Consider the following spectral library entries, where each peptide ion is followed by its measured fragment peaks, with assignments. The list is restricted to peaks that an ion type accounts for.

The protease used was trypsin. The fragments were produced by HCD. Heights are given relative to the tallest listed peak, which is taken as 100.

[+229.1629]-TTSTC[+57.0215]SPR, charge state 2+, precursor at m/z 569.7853
112.086 6 immonium R-NH3
133.042 9 immonium C(cam)
158.091 10 y1-NH3
175.118 18 y1
230.169 100 cleaved tag
255.144 42 y2-NH3
272.170 13 y2
303.222 7 a1
331.216 10 b1
342.175 7 y3-NH3
359.200 3 y3
432.262 7 b2
501.283 4 b3-H2O
519.294 11 b3
592.346 6 a4
602.332 6 b4-H2O
620.275 3 y5
620.341 20 b4
707.306 8 y6
752.375 14 a5
762.357 4 b5-H2O
780.370 21 b5
808.356 16 y7
839.405 15 a6
849.387 5 b6-H2O
867.401 15 b6
Est. probability: 99%

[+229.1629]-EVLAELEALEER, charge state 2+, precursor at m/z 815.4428
112.086 9 immonium R-NH3
157.132 7 int. LA-CO
158.091 21 y1-NH3
175.118 96 y1
185.127 7 int. LA
201.086 12 int. AE
215.138 7 int. EL-CO
230.169 100 cleaved tag
241.081 4 int. EE-H2O
243.133 20 int. EL
259.091 8 int. EE
287.133 9 y2-NH3
304.160 61 y2
314.169 22 int. LAE
331.216 44 a1
359.211 98 b1
416.174 5 y3-NH3
430.284 26 a2
433.201 4 y3
443.211 10 int. AELE
458.278 60 b2
543.366 7 a3
546.284 8 y4
571.362 42 b3
617.321 41 y5
627.331 5 y11-H2O 2+
642.398 39 b4
743.446 7 a5
746.362 9 y6
771.439 81 b5
859.446 25 y7
884.522 22 b6
988.486 8 y8
1013.564 25 b7
1059.527 36 y9
1084.600 21 b8
1172.609 24 y10
1271.678 13 y11
Est. probability: 99%

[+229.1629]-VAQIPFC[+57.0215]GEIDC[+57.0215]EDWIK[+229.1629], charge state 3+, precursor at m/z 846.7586
120.080 12 immonium F
133.042 17 immonium C(cam)
159.075 3 int. GE-CO
159.090 21 immonium W
187.070 4 int. GE
217.132 12 int. PF-CO
218.058 6 int. C[+57.0215]G
230.169 38 cleaved tag
242.149 2 int. QI
245.127 9 int. PF
262.084 2 int. C[+57.0215]E-CO
276.063 6 int. DC[+57.0215]
290.079 4 int. C[+57.0215]E
301.241 6 a1
329.236 12 b1
347.100 12 int. C[+57.0215]GE
359.248 2 y1-NH3
372.279 2 a2
376.273 74 y1
400.273 17 b2
405.105 8 int. DC[+57.0215]E
405.156 7 int. PFC[+57.0215]
462.177 4 int. PFC[+57.0215]G
489.356 35 y2
500.336 12 a3
520.131 4 int. DC[+57.0215]ED
528.330 100 b3
591.219 9 int. PFC[+57.0215]GE
613.419 20 a4
641.413 83 b4
675.434 25 y3
704.302 2 int. PFC[+57.0215]GEI
738.467 3 b5
790.458 13 y4
857.538 6 a6
885.532 12 b6
919.499 6 y5
1017.565 2 a7
1045.562 3 b7
1079.532 6 y6
1102.581 3 b8
1194.557 8 y7
1203.631 3 a9
1231.624 9 b9
1307.640 2 y8
Est. probability: 99%

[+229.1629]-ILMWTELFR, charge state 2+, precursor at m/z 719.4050
112.086 5 immonium R-NH3
120.080 30 immonium F
157.107 3 y1-H2O
158.091 13 y1-NH3
159.090 17 immonium W
175.118 52 y1
215.138 2 int. EL-CO
217.136 2 int. LM-CO
230.169 100 cleaved tag
231.096 5 int. TE
233.163 6 int. LF-CO
243.132 2 int. EL
245.131 3 int. LM
261.158 2 int. LF
270.122 2 int. WT-H2O
288.133 3 int. WT
290.130 3 int. MW-CO
305.159 20 y2-NH3
315.257 32 a1
318.125 5 int. MW
322.185 8 y2
326.169 2 int. TEL-H2O
343.252 39 b1
344.179 6 int. TEL
399.164 5 int. WTE-H2O
401.162 2 int. MWT-H2O
417.174 5 int. WTE
418.242 6 y3-NH3
419.172 2 int. MWT
428.341 3 a2
431.208 3 int. LMW
435.269 19 y3
456.335 35 b2
530.256 3 int. WTEL
532.255 2 int. LMWT
548.213 3 int. MWTE
559.380 3 a3
564.311 4 y4
587.374 40 b3
648.330 2 y5-NH3
665.357 7 y5
710.401 3 p-H2O 2+
773.452 21 b4
834.409 2 y6-NH3
846.502 2 a5
851.433 16 y6
856.489 12 b5-H2O
874.498 20 b5
975.545 9 a6
982.474 24 y7
985.530 9 b6-H2O
1003.540 38 b6
1088.630 2 a7
1095.557 48 y8
1116.623 7 b7
Est. probability: 99%

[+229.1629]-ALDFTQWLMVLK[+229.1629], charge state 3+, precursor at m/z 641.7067
120.080 13 immonium F
159.090 100 immonium W
212.102 1 int. TQ-H2O
217.135 3 int. LM-CO
230.112 2 int. TQ
230.169 14 cleaved tag
245.130 2 int. LM
272.174 4 int. WL-CO
273.211 2 a1
300.169 2 int. WL
301.205 8 b1
359.247 1 y1-NH3
376.273 42 y1
386.294 2 a2
414.288 6 b2
489.356 49 y2
529.314 48 b3
588.424 28 y3
648.388 4 a4
676.381 26 b4
719.463 36 y4
749.433 4 a5
759.418 16 b5-H2O
777.428 22 b5
832.545 8 y5
877.490 15 a6
887.475 11 b6-H2O
905.485 66 b6
1018.627 2 y6
1063.565 4 a7
1074.534 1 b7-NH3
1091.562 8 b7
1204.649 2 b8
Est. probability: 99%